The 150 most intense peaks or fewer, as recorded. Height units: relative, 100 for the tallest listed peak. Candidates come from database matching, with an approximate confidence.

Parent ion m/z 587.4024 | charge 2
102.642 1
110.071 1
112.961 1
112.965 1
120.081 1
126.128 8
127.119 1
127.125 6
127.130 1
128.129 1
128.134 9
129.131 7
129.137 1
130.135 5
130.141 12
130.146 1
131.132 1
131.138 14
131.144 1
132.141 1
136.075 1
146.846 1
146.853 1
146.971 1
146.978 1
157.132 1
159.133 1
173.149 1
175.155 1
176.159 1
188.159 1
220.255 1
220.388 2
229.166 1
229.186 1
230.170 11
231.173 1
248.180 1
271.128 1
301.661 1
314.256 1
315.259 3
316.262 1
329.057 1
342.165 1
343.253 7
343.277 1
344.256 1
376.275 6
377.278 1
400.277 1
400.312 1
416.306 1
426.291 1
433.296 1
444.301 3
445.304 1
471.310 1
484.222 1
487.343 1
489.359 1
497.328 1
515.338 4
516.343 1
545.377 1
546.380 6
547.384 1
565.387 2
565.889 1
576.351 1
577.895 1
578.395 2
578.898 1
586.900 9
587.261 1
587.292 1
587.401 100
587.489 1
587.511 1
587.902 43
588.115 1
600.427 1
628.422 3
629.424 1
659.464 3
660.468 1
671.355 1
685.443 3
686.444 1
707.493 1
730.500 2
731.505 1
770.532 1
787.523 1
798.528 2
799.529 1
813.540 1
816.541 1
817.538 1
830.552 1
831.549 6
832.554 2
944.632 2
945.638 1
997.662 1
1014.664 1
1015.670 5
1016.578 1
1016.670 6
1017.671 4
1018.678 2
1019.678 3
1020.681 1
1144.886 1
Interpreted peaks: [(376.275, "y1 +K[+229.1629]"), (489.359, "y2 +I"), (546.380, "y3 +G"), (659.464, "y4 +L"), (730.500, "y5 +A"), (831.549, "y6 +T"), (343.253, "b1 +[+229.1629]-L"), (444.301, "b2 +T"), (515.338, "b3 +A"), (628.422, "b4 +L"), (685.443, "b5 +G"), (798.528, "b6 +I"), (813.540, "y6-H2O"), (426.291, "b2-H2O"), (497.328, "b3-H2O"), (315.259, "a1"), (416.306, "a2"), (487.343, "a3"), (600.427, "a4"), (770.532, "a6"), (578.395, "precursor-H2O++"), (587.401, "precursor++"), (230.170, "whole tag"), (126.128, "tag reporter"), (127.119, "tag reporter"), (127.125, "tag reporter"), (127.130, "tag reporter"), (128.129, "tag reporter"), (128.134, "tag reporter"), (129.131, "tag reporter"), (129.137, "tag reporter"), (130.135, "tag reporter"), (130.141, "tag reporter"), (130.146, "tag reporter"), (131.132, "tag reporter"), (131.138, "tag reporter"), (131.144, "tag reporter"), (132.141, "tag reporter isotope"), (231.173, "whole tag isotope"), (316.262, "a1 isotope"), (344.256, "b1 isotope"), (377.278, "y1 isotope"), (445.304, "b2 isotope"), (516.343, "b3 isotope"), (547.384, "y3 isotope"), (578.898, "precursor-H2O++ isotope"), (587.902, "precursor++ isotope"), (629.424, "b4 isotope"), (660.468, "y4 isotope"), (686.444, "b5 isotope"), (731.505, "y5 isotope"), (799.529, "b6 isotope"), (832.554, "y6 isotope")]
Rank 1: [+229.1629]-LTALGIK[+229.1629] 0.99
Modified residues: a TMT 6/10/11-plex tag on the N-terminus and a TMT 6/10/11-plex tag on K7 | Chemical formula: C49[13C]8H102N10[15N]2O13 | Calculated monoisotopic mass: 1172.7898 Da | Cleavages seen: 6 of 6 | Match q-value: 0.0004 | From protein: Proline/glycine betaine ABC transporter permease (DQK91_03145, A0A6P1ZMT7) | Precursor neutral mass: 1172.790 Da | Stretches of unproven order: none

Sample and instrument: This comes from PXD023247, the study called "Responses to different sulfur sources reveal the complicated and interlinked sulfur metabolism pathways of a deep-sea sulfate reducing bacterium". Species: Oceanidesulfovibrio marinus. Sample details: run type: fraction series; strain: CS1; material: cells. Digestion protease: trypsin. For these measurements the instrument was Q Exactive Plus and fragmentation was done by HCD.